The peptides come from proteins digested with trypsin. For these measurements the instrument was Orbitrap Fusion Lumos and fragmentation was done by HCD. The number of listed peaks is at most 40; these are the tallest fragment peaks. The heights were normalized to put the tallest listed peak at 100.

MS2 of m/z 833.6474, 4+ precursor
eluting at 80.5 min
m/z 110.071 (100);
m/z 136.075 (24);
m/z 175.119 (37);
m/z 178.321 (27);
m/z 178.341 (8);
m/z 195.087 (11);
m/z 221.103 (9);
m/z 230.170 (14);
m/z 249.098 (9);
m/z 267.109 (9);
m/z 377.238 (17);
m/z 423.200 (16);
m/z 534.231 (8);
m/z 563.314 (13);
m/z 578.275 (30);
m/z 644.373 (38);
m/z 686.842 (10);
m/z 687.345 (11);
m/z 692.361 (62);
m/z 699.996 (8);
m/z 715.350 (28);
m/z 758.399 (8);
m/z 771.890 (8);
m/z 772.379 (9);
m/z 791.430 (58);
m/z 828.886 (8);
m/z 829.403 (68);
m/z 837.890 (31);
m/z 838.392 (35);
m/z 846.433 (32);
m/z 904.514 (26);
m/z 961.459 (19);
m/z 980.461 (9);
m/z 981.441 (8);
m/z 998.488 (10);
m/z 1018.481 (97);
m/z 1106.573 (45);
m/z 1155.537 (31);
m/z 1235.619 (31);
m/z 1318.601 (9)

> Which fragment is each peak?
{"y1 +R": 175.119, "y5": 644.373, "y7 +SD": 846.433, "y8 +D": 961.459, "y9 +G": 1018.481, "y10 +H": 1155.537, "y10²⁺": 578.275, "y11 +Y": 1318.601, "y15²⁺": 837.890, "y18²⁺ +GID": 980.461, "b1 +(tmt)-F": 377.238, "b2 +W": 563.314, "b3 +E": 692.361, "b4 +V": 791.430, "b5 +I": 904.514, "b7 +SD": 1106.573, "b8 +E": 1235.619, "b9²⁺ +H": 686.842, "b10²⁺ +G": 715.350, "b11²⁺ +I": 771.890, "b12²⁺ +D": 829.403, "y15-H2O²⁺": 828.886, "b16-H2O²⁺": 998.488, "int(HG)": 195.087, "int(EH-H2O)": 249.098, "int(EH)": 267.109, "int(HGID)": 423.200, "immonium H": 110.071, "immonium Y": 136.075, "tag ion": 230.170, "b9²⁺ 13C": 687.345, "y15²⁺ 13C": 838.392}

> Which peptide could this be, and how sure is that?
(tmt)-FWEVISDEHGIDPTGTYHGDSDLQLDR
Assignment confidence: 99%
Other candidates: none

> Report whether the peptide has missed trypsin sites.
Zero missed sites.

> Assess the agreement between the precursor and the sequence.
The expected m/z is 833.6481, making the error -0.8 ppm.

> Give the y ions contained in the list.
y1, y5, y7, y8, y9, y10, y11, y15 and y18.